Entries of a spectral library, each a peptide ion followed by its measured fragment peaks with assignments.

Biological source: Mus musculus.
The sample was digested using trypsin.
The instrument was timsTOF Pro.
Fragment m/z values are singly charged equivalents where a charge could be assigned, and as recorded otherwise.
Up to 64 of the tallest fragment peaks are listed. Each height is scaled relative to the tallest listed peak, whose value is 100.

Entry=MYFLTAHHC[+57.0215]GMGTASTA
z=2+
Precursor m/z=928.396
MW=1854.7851
#m/z,Relative (%),Ion
260.1241,2,y3-H2O
269.1263,2,
295.1099,3,b2
442.1772,9,b3
533.1072,2,
554.2341,2,
555.2642,2,b4
560.2429,2,
578.2640,2,
585.2723,1,
633.7767,2,
634.2647,2,
638.2845,2,y7
664.3107,2,
687.2925,2,
705.8416,2,
717.4294,2,
776.8408,2,
791.3339,2,
828.3655,2,
835.3552,2,
840.7141,2,
842.3765,2,
854.3547,1,
862.8718,2,y16 2+
864.4062,2,b7
865.3846,2,
907.4282,2,
911.3754,4,
920.4260,4,
920.9106,5,
930.4344,14,
930.9133,3,
931.9330,3,
960.9145,2,
967.3725,2,
993.3951,2,
1003.8642,2,
1068.0675,2,
1073.0387,2,
1143.3835,2,
1184.2510,2,
1202.4955,2,
1301.5341,2,y13
1367.6425,2,
1407.5808,5,
1489.6144,18,b13-H2O
1508.6301,15,
1534.6460,3,
1560.6615,11,b14-H2O
1578.6715,9,b14
1629.6727,3,
1647.6877,12,b15-H2O
1665.6897,12,b15
1711.7458,2,
1719.7434,4,
1748.7350,10,b16-H2O
1815.8315,2,
1819.7709,7,
1837.7802,11,
1842.9380,3,
1855.7898,100,prec
1857.8214,93,
1858.9851,6,
$$$$
Confidence: 99%

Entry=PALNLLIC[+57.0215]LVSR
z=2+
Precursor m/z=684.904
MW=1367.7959
#m/z,Relative (%),Ion
282.1809,8,b3
341.2162,4,int LNL
351.2068,2,
361.2185,2,y3
362.2094,1,
368.2253,3,a4
379.1964,2,b4-NH3
387.2056,2,int LIC[+57.0215]
396.2227,15,b4
402.2520,2,
412.2552,3,int ALNL
437.2735,2,
464.2892,2,
474.3023,3,y4
481.3131,2,a5
481.9549,2,
482.3127,5,
488.9343,2,
492.2798,6,b5-NH3
509.3084,15,b5
567.2925,2,
579.3170,2,
583.3398,2,
585.3323,2,
591.7310,2,
592.8518,2,
605.3630,4,b6-NH3
622.3893,8,b6
624.3856,2,
634.3331,25,y5
636.8267,4,
675.2723,2,
675.3863,3,
710.8868,2,
719.5269,2,
728.7460,2,
735.4760,3,b7
747.4167,51,y6
757.4004,3,
757.4835,2,
760.4373,2,
810.4492,2,
812.9254,2,
831.4791,1,
860.4999,45,y7
871.4835,2,
899.5156,2,
973.5848,19,y8
984.5556,2,
999.4800,2,
1070.6014,2,y9-NH3
1087.6251,17,y9
1090.6172,2,
1098.5952,2,
1146.6057,2,
1200.7094,15,y10
1227.6516,2,
1244.6389,2,
1271.7405,1,y11
1272.7518,3,
1351.7826,12,
1368.7983,100,prec
1743.9225,3,
1807.9120,2,
$$$$
Confidence: 99%

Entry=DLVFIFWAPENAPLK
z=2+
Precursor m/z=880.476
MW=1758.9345
#m/z,Relative (%),Ion
229.1170,3,b2
328.1856,35,b3
341.1477,4,int PEN
357.2483,10,y3
360.2266,3,int LVF
376.1853,7,
396.2495,3,
408.2258,3,int FIF
428.2857,3,y4
441.2697,2,
447.2564,3,a4
475.2535,60,b4
483.2186,3,
489.2723,4,
542.3280,4,y5
543.3137,3,
560.3427,8,a5
588.3375,42,b5
622.3255,8,
636.3377,5,
674.3393,3,
690.3842,3,
693.3604,2,
699.3727,3,
701.3998,3,
707.4092,8,a6
729.3950,4,
735.4062,33,b6
761.3659,4,
768.4233,100,y7
779.3622,3,
816.3658,3,
839.4601,74,y8
865.4620,2,
872.4159,2,
882.4166,3,
892.4509,3,
904.4506,4,
921.4871,8,b7
948.5020,3,
964.5291,2,a8
992.5237,13,b8
998.0031,3,
1025.5397,62,y9
1051.5405,2,
1061.5321,3,
1120.5781,3,
1155.5897,3,y10-NH3
1172.6066,63,y10
1243.1012,3,
1285.6909,8,y11
1328.6785,5,
1432.7590,4,y12
1432.7701,6,
1531.8147,2,y13
1739.9293,3,
1757.9637,5,
1759.5510,4,
1759.9244,32,
1762.9061,21,
1910.2660,2,
1953.0217,2,
2483.7949,4,
2484.0061,2,
$$$$
Confidence: 99%

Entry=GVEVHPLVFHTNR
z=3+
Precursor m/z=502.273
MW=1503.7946
#m/z,Relative (%),Ion
286.1390,4,b3
345.1927,3,
348.1660,10,int EVH-H2O
366.1765,17,int EVH
371.2110,5,
381.1790,3,
387.2022,3,y6 2+
390.2080,14,y3
394.1739,4,
412.5050,3,
440.7213,4,
447.2721,3,int VHPL
463.2403,4,
476.2436,3,
494.2741,5,a5
510.2392,3,y4-NH3
522.2671,8,b5
527.2680,22,y4
558.3088,8,b10 2+
562.3036,5,
566.3492,5,
591.3304,3,
594.3437,3,int PLVFH
619.3189,3,b6
631.3052,5,
647.3826,3,
656.3162,5,y5-H2O
674.3414,42,y5
677.3804,6,
705.3671,5,
712.3658,3,
732.4009,8,b7
757.3773,3,
767.3630,10,
773.4050,35,y6
818.4499,5,
831.4734,3,b8
862.3879,6,
880.4409,6,
886.4865,14,y7
951.4817,3,
953.4803,3,
966.5241,3,y8-NH3
983.5401,100,y8
1102.5874,23,y9-H2O
1120.5972,29,y9
1130.5908,4,
1137.5599,13,
1151.5507,3,
1166.5270,3,
1219.6696,3,y10
1248.6094,3,
1250.6401,11,
1258.5999,9,
1261.6670,8,
1278.5950,4,
1321.6801,9,
1330.6970,9,b12
1366.6624,5,
1447.7839,7,y12
1462.7474,3,
1476.6849,3,
1505.7950,4,
1509.7272,6,
$$$$
Confidence: 99%